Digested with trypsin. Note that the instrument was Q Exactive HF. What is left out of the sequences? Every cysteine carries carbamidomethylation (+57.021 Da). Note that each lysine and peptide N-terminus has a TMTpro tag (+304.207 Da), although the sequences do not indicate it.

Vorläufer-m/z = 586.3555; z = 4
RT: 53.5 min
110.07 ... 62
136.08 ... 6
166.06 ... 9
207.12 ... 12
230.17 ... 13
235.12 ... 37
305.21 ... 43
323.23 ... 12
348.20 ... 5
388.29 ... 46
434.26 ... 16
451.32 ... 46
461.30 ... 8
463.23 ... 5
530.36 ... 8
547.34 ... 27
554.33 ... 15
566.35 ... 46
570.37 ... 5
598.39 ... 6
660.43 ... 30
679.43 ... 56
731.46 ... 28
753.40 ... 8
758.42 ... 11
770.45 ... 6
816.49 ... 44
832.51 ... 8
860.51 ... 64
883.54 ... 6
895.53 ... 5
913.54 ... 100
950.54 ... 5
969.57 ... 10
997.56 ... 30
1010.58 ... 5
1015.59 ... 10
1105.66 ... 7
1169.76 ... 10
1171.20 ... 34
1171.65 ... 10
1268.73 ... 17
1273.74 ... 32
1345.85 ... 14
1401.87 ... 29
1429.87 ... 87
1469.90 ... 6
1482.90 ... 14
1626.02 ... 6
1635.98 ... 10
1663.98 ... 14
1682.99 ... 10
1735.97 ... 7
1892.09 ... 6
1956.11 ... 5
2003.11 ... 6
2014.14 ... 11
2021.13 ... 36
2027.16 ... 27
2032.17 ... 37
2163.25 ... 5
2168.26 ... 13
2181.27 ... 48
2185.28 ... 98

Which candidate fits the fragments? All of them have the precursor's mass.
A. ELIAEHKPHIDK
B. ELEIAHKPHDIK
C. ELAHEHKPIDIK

Candidate A, ELIAEHKPHIDK.

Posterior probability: 99%
Fragment matches:
  110.07 imm H
  207.12 internal PH-28
  235.12 internal PH
  305.21 intact tag
  348.20 internal PHI
  434.26 b1
  451.32 y1
  463.23 internal PHID
  530.36 internal KP
  547.34 b2
  566.35 y2
  570.37 internal HK
  660.43 b3
  679.43 y3
  731.46 b4
  770.45 internal AEHK
  816.49 y4
  832.51 a5
  860.51 b5
  895.53 y5-18
  913.54 y5
  969.57 a6
  997.56 b6
  1345.85 y6
  1401.87 a7
  1429.87 b7
  1482.90 y7
  1635.98 a9
  1663.98 b9
  1682.99 y9
  1892.09 b11